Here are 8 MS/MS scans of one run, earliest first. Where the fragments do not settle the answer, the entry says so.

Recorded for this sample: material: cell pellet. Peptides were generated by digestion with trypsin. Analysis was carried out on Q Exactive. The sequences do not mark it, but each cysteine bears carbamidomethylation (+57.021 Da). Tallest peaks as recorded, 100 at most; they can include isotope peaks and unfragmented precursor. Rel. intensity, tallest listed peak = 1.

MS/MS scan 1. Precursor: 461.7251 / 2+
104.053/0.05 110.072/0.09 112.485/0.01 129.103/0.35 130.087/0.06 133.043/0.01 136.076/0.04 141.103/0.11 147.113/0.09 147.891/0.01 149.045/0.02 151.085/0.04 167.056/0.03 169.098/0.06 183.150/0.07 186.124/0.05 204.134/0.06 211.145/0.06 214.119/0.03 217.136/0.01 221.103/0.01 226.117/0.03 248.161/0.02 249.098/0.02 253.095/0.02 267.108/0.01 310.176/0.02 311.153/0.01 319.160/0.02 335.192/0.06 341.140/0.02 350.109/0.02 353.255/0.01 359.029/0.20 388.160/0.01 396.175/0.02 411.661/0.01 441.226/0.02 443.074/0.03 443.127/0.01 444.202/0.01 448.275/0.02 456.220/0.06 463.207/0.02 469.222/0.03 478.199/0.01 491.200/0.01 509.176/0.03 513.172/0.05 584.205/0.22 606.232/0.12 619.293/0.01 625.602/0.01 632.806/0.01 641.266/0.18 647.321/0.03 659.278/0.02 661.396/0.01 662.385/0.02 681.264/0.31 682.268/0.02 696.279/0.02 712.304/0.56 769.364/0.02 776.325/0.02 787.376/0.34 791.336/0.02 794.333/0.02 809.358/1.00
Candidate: LPAYHDGK with a sodium ion in place of a proton (+21.982 Da) (unlocalised)
Chance of being right: 90%
Marked peaks: 110.072 is immonium H; 129.103 is y1-H2O+; 130.087 is y1-NH3+; 136.076 is immonium Y; 141.103 is int PA-CO; 147.113 is y1+; 169.098 is int PA; 183.150 is a2+; 186.124 is y2-H2O+; 204.134 is y2+; 211.145 is b2+; 341.140 is y3+; 396.175 is y7-H2O++; 469.222 is int PAYH; 478.199 is y4+; 509.176 is int AYHD[Cation:Na]; 606.232 is int PAYHD[Cation:Na]; 641.266 is y5+; 712.304 is y6+; 776.325 is b7+; 791.336 is y7-H2O+; 809.358 is y7+

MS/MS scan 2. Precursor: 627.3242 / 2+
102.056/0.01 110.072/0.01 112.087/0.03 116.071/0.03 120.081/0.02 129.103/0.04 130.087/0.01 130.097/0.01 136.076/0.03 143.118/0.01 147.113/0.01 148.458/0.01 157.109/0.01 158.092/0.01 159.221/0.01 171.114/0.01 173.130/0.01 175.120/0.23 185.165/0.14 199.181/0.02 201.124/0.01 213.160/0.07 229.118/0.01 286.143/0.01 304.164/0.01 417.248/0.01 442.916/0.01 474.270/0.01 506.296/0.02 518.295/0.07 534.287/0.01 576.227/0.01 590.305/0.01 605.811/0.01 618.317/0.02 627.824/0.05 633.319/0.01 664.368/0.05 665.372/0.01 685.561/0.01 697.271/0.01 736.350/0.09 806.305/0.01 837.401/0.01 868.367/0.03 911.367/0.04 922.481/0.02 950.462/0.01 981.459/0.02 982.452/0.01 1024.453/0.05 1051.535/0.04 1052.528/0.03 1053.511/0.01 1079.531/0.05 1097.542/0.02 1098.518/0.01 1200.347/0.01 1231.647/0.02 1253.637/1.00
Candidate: VLIGESDTLER with a sodium ion in place of a proton (+21.982 Da); the site is not settled
Chance of being right: 90%
Marked peaks: 102.056 is immonium E; 112.087 is immonium R-NH3; 157.109 is y1-H2O+; 158.092 is y1-NH3+; 175.120 is y1+; 185.165 is a2+; 213.160 is b2+; 304.164 is y2+; 417.248 is y3+; 506.296 is a5+; 518.295 is y4+; 534.287 is b5+; 618.317 is p-H2O++; 633.319 is y5+; 736.350 is b7+; 837.401 is b8+; 911.367 is y8-NH3+; 1024.453 is y9-NH3+; 1051.535 is a10+; 1079.531 is b10+; 1253.637 is p+

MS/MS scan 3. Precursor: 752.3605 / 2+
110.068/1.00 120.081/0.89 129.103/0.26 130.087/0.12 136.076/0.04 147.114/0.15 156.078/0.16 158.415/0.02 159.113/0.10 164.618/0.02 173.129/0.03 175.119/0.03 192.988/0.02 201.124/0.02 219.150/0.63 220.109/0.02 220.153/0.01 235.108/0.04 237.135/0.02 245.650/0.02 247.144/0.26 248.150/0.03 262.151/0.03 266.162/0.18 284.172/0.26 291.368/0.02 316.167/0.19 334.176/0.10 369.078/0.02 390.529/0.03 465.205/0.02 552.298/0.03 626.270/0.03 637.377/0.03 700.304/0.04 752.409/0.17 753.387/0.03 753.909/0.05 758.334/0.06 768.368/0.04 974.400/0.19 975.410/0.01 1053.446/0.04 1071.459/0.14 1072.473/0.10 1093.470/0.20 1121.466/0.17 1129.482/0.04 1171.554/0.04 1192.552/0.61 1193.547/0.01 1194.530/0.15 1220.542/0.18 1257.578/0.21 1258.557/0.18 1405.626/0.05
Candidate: VFSVSTDSEFVHK with a sodium ion in place of a proton (+21.982 Da); the site is not settled
Chance of being right: 90%
Marked peaks: 120.081 is immonium F; 129.103 is y1-H2O+; 130.087 is y1-NH3+; 147.114 is y1+; 219.150 is a2+; 220.153 is a2+ M+1; 235.108 is int FS; 237.135 is int VH; 247.144 is b2+; 266.162 is y2-H2O+; 284.172 is y2+; 316.167 is b3-H2O+; 334.176 is b3+; 758.334 is b7+; 974.400 is b9+; 975.410 is b9+ M+1; 1053.446 is y9-H2O+; 1071.459 is y9+; 1121.466 is b10+; 1192.552 is a11+; 1193.547 is a11+ M+1; 1220.542 is b11+; 1257.578 is y11+

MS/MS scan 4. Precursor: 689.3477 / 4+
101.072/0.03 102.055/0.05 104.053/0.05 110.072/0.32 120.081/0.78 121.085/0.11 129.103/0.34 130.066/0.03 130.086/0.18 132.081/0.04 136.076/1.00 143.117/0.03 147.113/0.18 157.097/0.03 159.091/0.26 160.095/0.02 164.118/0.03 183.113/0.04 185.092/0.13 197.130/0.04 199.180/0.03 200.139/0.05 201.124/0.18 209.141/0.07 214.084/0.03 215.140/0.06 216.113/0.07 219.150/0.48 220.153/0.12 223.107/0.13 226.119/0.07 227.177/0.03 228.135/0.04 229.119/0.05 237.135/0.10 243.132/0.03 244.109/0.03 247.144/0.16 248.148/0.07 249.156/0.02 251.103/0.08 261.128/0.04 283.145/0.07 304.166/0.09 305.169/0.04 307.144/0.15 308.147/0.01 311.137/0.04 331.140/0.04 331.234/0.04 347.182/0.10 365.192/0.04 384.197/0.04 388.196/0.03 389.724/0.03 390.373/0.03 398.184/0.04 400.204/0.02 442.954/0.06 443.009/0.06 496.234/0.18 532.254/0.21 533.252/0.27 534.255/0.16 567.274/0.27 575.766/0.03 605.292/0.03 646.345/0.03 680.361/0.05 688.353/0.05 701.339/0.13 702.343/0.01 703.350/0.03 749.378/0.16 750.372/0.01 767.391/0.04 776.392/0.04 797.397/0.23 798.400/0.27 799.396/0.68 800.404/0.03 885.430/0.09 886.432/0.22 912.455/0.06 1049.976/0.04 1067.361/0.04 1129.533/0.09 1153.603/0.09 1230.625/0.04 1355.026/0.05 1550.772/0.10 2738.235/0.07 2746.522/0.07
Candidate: HVQMAISYATTPYHTTEKYAELAK at M+1
Chance of being right: 90%
PTMs: none; Formula: C124H189N31O38S; Explained intensity: 36%
Marked peaks: 101.072 is immonium Q; 102.055 is immonium E; 104.053 is immonium M; 110.072 is immonium H; 129.103 is y1-H2O+; 130.086 is y1-NH3+; 136.076 is immonium Y; 147.113 is y1+; 200.139 is y2-H2O+; 201.124 is y2-NH3+; 209.141 is a2+; 237.135 is b2+; 331.234 is y3+; 347.182 is b3-H2O+; 365.192 is b3+; 384.197 is b7++; 398.184 is int PYH; 496.234 is b4+; 567.274 is b5+; 680.361 is b6+; 749.378 is b7-H2O+; 750.372 is b7-NH3+; 767.391 is b7+; 912.455 is y16++; 1153.603 is y10+; 1550.772 is y13+

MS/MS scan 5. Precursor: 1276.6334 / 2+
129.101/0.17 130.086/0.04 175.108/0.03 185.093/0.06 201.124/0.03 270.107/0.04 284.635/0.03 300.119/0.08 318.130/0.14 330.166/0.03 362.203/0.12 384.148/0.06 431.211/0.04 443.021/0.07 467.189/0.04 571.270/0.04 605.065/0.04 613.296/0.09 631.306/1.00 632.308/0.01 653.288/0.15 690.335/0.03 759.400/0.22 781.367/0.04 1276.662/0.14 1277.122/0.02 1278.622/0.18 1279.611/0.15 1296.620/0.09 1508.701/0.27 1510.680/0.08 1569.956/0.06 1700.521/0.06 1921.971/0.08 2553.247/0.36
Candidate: TTDITGTIQLPDGVEMVKPGDNTK with a sodium ion in place of a proton (+21.982 Da) (unlocalised)
Chance of being right: 40%
Marked peaks: 129.101 is y1-H2O+; 130.086 is y1-NH3+; 175.108 is a2+; 185.093 is b2-H2O+; 270.107 is int PGD; 300.119 is b3-H2O+; 318.130 is b3+; 330.166 is int TDI; 362.203 is y3+; 431.211 is b4+; 571.270 is b6-H2O+; 613.296 is y6-H2O+; 631.306 is y6+; 632.308 is y6+ M+1; 690.335 is b7+; 759.400 is y7+; 1278.622 is b12+; 1508.701 is y14+; 1921.971 is b18+

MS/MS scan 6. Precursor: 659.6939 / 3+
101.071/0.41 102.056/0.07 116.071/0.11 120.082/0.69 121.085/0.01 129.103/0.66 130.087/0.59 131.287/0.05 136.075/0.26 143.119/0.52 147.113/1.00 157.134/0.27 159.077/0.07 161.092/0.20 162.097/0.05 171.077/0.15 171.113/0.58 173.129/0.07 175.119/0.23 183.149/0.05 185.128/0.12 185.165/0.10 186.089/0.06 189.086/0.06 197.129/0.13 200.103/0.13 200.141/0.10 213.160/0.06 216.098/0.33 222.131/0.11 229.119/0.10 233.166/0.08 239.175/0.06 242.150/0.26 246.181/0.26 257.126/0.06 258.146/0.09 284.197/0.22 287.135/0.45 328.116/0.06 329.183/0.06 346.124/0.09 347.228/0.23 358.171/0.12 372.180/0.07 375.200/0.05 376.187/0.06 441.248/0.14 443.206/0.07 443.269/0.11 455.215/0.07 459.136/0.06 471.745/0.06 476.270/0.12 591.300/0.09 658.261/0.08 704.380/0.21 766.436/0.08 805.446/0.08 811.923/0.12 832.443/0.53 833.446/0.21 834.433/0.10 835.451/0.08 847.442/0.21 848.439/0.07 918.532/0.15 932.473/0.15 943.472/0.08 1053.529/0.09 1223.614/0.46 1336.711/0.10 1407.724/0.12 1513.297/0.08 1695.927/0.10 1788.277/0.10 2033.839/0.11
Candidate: no confident match

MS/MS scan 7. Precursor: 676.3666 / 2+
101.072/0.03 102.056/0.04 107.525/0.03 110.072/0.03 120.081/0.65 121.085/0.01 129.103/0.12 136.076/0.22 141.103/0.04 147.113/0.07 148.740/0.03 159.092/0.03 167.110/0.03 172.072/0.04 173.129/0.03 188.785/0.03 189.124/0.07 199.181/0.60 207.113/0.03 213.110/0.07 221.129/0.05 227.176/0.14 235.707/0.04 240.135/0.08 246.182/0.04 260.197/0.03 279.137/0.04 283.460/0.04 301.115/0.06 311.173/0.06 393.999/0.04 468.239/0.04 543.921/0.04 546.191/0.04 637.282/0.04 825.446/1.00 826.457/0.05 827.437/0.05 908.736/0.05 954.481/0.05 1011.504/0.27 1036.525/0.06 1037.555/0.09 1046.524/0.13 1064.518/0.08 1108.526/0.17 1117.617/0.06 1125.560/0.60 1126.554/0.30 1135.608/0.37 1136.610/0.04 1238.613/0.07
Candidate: no reliable match

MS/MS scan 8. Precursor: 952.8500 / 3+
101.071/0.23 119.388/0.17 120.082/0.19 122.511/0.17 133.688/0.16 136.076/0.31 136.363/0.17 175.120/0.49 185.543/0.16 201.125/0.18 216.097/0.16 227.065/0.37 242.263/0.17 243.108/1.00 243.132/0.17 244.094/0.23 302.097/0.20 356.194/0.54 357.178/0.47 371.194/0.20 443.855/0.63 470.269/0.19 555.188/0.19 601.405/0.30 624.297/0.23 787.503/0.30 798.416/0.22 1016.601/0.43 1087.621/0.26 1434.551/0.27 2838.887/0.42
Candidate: N[Deamidated]QILVQSGTAMLAQANQATQSVLSLLR
Chance of being right: 70%
Next best: NQ[Deamidated]ILVQSGTAMLAQANQATQSVLSLLR (10%)
These differ only in where the modification sits.
Marked peaks (top candidate): 101.071 is immonium Q; 175.120 is y1+; 216.097 is a2+; 227.065 is b2-NH3+; 244.094 is b2+; 357.178 is b3+; 470.269 is b4+; 601.405 is y5+; 787.503 is y7+; 1016.601 is y9+